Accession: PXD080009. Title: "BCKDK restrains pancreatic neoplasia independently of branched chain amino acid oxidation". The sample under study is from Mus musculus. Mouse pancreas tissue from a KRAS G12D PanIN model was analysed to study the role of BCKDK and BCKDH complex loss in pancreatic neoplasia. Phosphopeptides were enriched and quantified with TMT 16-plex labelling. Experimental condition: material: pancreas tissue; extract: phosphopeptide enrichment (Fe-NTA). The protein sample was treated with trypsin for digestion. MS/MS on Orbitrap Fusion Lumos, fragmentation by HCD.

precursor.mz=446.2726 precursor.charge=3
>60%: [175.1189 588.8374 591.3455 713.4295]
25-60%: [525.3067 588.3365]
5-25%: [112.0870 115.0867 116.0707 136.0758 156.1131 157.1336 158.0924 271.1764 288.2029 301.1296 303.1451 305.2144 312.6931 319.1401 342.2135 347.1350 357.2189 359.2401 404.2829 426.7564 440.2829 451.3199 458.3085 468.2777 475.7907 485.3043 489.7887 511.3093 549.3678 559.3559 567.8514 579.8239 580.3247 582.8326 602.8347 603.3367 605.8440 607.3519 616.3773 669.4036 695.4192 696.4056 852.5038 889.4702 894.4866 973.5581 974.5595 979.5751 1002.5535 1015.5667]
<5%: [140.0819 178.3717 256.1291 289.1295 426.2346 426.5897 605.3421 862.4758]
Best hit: [TMTpro]-YRPGTVALR
Estimated probability: 99%
Other possibilities: n/a
Modified residues: a TMTpro tag on the N-terminus
Molecular formula: C54[13C]7H102N16[15N]2O15
Calculated mass: 1335.7948 Da
Precursor error: +0.9 ppm
Share of listed intensity explained: 49%
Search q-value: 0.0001
Observed mass: 1335.796 Da
Order not fixed by the main ion series: none
Peak assignments: 713.4295 y_7; 175.1189 y_1; 525.3067 b_7++; 616.3773 y_6; 607.3519 b_2-NH3; 468.2777 b_1; 158.0924 y_1-NH3; 359.2401 y_3; 312.6931 b_2++; 458.3085 y_4; 112.0870 R-NH3 immonium; 136.0758 Y immonium; 852.5038 y_8-NH3; 271.1764 y_2-NH3; 489.7887 b_6++; 559.3559 y_5; 305.2144 cleaved tag; 357.2189 y_7++; 342.2135 y_3-NH3; 426.7564 y_8-NH3++; 695.4192 y_7-H2O; 696.4056 y_7-NH3; 440.2829 a_1; 288.2029 y_2; 256.1291 int PGT; 426.2346 int PGTVA; 862.4758 b_5-NH3